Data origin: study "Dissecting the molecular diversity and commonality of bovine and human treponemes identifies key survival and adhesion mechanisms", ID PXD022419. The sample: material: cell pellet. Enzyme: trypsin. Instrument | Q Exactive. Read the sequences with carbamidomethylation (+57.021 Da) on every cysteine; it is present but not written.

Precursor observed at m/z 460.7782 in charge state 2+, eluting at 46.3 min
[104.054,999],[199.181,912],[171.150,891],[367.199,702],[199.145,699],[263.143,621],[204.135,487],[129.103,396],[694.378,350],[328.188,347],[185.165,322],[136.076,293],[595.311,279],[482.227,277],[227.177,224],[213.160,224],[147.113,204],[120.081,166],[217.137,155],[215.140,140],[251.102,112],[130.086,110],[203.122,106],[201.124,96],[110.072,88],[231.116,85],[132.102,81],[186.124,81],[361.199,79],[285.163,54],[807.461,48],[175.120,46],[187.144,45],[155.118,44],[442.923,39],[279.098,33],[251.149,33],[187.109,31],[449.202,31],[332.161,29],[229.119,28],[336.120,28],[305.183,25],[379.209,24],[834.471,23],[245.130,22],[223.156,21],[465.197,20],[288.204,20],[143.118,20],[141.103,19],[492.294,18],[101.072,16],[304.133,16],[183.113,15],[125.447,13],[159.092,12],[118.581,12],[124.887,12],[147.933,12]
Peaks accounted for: 147.113: y1 | 204.135: y2 | 367.199: y3 | 482.227: y4 | 595.311: y5 | 694.378: y6 | 807.461: y7 | 227.177: b2 | 129.103: y1-H2O | 130.086: y1-NH3 | 186.124: y2-H2O | 187.109: y2-NH3 | 465.197: y4-NH3 | 199.181: a2 | 328.188: internal VLD | 336.120: internal DYG | 449.202: internal LDYG | 136.076: immonium Y
Interpretation: IIVLDYGK
Probability: 0.99
Next best: n/a
Modifications: none; Calculated mass: 919.5379 Da; Error: +4.3 ppm; Neutral mass: 919.542 Da; Stretches of unproven order: none